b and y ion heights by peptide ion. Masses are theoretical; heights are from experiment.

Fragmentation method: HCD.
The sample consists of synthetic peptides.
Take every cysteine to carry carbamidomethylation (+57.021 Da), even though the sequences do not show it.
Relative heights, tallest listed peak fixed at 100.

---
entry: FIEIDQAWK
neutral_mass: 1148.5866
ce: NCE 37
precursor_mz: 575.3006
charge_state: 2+
mz: [147.113, 261.160, 333.192, 390.202, 404.229, 532.288, 647.315, 760.399, 889.441, 1002.525]
int: [36, 53, 65, 11, 35, 29, 39, 41, 100, 12]
assignment: ["y1", "b2", "y2", "b3", "y3", "y4", "y5", "y6", "y7", "y8"]

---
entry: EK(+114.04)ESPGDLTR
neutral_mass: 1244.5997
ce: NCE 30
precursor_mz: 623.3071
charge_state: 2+
mz: [175.119, 276.167, 329.680, 372.188, 373.196, 389.251, 501.230, 504.278, 558.786, 561.299, 588.262, 658.352, 745.384, 874.427]
int: [6, 7, 1, 14, 2, 16, 11, 3, 8, 10, 3, 100, 71, 83]
assignment: ["y1", "y2", "y6^2", "b2", "y7^2", "y3", "b3", "y4", "y9^2", "y5", "b4", "y6", "y7", "y8"]

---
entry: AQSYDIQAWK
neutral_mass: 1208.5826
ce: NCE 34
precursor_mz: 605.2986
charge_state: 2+
mz: [147.113, 200.103, 287.135, 333.192, 404.229, 532.288, 565.225, 645.372, 678.309, 760.399, 923.462, 1010.494]
int: [24, 100, 17, 48, 49, 31, 5, 35, 23, 34, 32, 99]
assignment: ["y1", "b2", "b3", "y2", "y3", "y4", "b5", "y5", "b6", "y6", "y7", "y8"]